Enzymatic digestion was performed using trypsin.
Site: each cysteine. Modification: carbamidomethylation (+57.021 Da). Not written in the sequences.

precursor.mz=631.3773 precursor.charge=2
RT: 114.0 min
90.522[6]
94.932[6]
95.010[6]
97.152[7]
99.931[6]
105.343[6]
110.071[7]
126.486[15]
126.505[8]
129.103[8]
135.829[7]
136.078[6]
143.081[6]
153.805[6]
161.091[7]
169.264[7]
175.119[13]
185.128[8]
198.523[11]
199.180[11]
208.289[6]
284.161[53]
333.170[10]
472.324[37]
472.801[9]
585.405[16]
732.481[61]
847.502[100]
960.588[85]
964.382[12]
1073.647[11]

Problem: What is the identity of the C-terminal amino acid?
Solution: Arginine, i.e. R.

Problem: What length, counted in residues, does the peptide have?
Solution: 11 residues.

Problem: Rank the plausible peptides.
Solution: STILDFLAILR - 0.99

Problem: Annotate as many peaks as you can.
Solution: {"161.091": "a2", "175.119": "y1", "185.128": "int. LA", "284.161": "b3-18", "472.324": "y4", "585.405": "y5", "732.481": "y6", "847.502": "y7", "960.588": "y8"}

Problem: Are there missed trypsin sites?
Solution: Missed sites: 0.

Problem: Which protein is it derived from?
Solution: Uncharacterized protein (SMACR_08991, A0A8S9A203), residues 128 to 138.